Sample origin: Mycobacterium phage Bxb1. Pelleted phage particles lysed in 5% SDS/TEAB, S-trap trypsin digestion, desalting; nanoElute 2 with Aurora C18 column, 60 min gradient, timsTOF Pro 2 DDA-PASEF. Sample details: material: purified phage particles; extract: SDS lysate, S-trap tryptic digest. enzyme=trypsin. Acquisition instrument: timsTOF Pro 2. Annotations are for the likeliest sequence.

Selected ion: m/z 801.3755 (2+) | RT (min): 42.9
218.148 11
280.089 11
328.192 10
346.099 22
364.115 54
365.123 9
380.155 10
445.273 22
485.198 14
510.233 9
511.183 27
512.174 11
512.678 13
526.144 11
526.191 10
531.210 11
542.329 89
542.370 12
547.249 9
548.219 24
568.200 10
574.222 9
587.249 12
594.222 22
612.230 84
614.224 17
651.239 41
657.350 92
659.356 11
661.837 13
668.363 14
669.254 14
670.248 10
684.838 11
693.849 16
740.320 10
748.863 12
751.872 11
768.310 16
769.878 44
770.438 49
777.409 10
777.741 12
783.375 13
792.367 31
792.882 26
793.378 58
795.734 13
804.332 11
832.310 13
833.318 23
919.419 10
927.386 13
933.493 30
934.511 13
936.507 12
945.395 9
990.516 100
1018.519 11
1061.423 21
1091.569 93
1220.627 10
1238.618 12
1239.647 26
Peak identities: 218.148 -> y2, 445.273 -> y4, 542.329 -> y5, 657.350 -> y6, 770.438 -> y7, 933.493 -> y8, 990.516 -> y9, 1091.569 -> y10, 1238.618 -> y11, 364.115 -> b3, 511.183 -> b4, 612.230 -> b5, 669.254 -> b6, 832.310 -> b7, 945.395 -> b8, 1220.627 -> y11-H2O, 346.099 -> b3-H2O, 594.222 -> b5-H2O, 651.239 -> b6-H2O, 768.310 -> b7-CH4SO, 927.386 -> b8-H2O, 792.367 -> precursor-H2O²⁺
What it could be: {"DTM(+15.99)FTGYLDPVQAK": "99%"}
Modified residues: oxidation on M3
Chemical formula: C71H108N16O24S
Precursor mass error: -4.9 ppm
Explained intensity: 58%
Cleavages seen: 9 of 13
Species: Mycobacterium phage
Precursor neutral mass: 1600.736 Da